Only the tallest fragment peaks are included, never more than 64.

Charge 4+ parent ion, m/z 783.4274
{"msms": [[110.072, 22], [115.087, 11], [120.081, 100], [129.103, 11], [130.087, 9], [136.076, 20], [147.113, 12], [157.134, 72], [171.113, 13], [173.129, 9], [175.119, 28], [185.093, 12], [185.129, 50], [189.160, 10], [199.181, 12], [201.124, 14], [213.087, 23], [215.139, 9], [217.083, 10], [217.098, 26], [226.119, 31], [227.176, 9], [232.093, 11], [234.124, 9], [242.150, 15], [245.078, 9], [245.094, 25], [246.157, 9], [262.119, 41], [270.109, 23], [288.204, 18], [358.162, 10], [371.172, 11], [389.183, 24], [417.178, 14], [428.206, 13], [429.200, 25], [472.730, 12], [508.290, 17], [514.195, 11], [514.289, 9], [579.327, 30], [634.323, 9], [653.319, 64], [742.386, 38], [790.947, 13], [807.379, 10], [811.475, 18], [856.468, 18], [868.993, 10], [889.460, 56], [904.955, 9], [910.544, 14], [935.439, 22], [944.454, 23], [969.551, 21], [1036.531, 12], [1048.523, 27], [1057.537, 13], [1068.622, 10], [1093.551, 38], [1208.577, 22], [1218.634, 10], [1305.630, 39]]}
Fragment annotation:
- 110.07: H immonium
- 175.12: y1
- 288.20: y2
- 428.21: b8-H2O(2+)
- 472.73: b9(2+)
- 579.33: y14(3+)
- 856.47: y6
- 944.45: b9
- 969.55: y7
- 1057.54: b10
- 1068.62: y8
Matches:
1. VHTSTM[+15.9949]TVAILPQPTEINLVINPK[+114.0429]DLR	fairly confident
Elemental formula: C137H232N38O43S
Theoretical neutral mass: 3129.6856 Da
Mass error: -1.6 ppm
Bonds covered: 8 of 26
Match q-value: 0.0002
Taxon: Homo sapiens
Measured neutral mass: 3129.680 Da
Residues whose order the peaks leave open: V1-A9, L11-Q13, P14-L19, N22-D25
Probably mixed in: FNPDGFFYAYVAR, 2+, precursor 783.87. Ions: y2 246.16, b2 262.12, y4 508.29, y6 742.39, y7 889.46, y8 1036.53, y9 1093.55, y10 1208.58, y11 1305.63

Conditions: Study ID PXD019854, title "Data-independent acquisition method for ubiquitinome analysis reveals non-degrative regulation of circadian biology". organism=Homo sapiens. Conditions of this sample: strain: U2OS; material: cells; treatment: MG132 (proteasome inhibitor); dose: 10 µM; time: 4 h; medium: DMEM with 10% fetal bovine serum; extract: diGly (K-ε-GG) antibody enrichment; fraction: pool P1. Digestion protease: trypsin. For these measurements the instrument was Q Exactive and fragmentation was done by HCD.